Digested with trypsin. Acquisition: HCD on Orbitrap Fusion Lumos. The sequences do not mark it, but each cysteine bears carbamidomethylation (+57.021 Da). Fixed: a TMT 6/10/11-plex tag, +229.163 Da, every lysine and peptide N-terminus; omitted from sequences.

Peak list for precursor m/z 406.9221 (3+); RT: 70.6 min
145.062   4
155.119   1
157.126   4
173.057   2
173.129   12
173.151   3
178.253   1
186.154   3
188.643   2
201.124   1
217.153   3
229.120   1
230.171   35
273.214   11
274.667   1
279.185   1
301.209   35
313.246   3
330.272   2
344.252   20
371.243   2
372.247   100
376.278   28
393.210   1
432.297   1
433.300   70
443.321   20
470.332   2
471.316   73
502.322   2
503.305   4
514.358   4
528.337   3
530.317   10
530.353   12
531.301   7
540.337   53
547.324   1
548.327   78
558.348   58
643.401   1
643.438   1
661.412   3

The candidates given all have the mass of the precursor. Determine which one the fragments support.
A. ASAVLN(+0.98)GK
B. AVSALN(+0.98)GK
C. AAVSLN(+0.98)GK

Option C: AAVSLN(+0.98)GK. b and y ions with a match: 9 for A, 9 for B and 11 for C.

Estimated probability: 99%
Peak annotations: {"b_2": 372.247, "y_3": 548.327, "b_3": 471.316, "y_2": 433.300, "b_4": 558.348, "b_4-H2O": 540.337, "b_1": 301.209, "cleaved tag": 230.171, "y_1": 376.278, "a_2": 344.252, "a_3": 443.321, "internal-SL-CO": 173.129, "a_4": 530.353, "a_1": 273.214, "y_3-H2O": 530.317, "y_3-NH3": 531.301, "internal-N(+0.98)G-CO": 145.062, "y_4": 661.412, "y_2 2+": 217.153, "y_1 2+": 188.643, "internal-N(+0.98)G": 173.057, "internal-SL": 201.124, "y_4-H2O": 643.401, "internal-LN(+0.98)": 229.120, "y_3 2+": 274.667}